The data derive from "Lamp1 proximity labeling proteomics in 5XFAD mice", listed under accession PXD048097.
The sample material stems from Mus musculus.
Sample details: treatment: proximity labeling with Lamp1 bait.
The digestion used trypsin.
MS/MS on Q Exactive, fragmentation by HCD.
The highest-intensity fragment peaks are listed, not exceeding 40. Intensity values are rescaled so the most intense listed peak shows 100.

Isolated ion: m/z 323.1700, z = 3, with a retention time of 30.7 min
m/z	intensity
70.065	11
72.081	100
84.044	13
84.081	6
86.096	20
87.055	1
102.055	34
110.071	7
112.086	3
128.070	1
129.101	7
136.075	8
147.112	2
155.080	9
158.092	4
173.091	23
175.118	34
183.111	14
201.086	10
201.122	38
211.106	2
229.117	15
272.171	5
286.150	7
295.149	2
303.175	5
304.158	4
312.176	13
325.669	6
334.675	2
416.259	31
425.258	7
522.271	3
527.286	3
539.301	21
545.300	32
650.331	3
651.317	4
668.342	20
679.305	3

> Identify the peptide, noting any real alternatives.
AEVENLHR (0.99)

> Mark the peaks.
72.081 = immonium V; 84.044 = immonium E-18; 86.096 = immonium L/I; 87.055 = immonium N; 102.055 = immonium E; 110.071 = immonium H; 112.086 = immonium R-17; 158.092 = y_1-17; 173.091 = a_2; 175.118 = y_1; 201.086 = b_2; 201.122 = EV-28 internal; 211.106 = EV-18 internal; 229.117 = EV internal; 295.149 = y_2-17; 312.176 = y_2; 325.669 = y_5-18^2; 334.675 = y_5^2; 425.258 = y_3; 522.271 = y_4-17; 539.301 = y_4; 650.331 = y_5-18; 651.317 = y_5-17; 668.342 = y_5

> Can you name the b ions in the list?
b2.

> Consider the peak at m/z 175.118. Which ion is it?
Peak m/z 175.118 -> y_1: the last residue (R), charge 1+.

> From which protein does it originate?
Myelin-oligodendrocyte glycoprotein (Mog, Q61885), residues 187 to 194.

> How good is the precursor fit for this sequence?
Compared with the calculated m/z (323.1700), the error amounts to -0.1 ppm.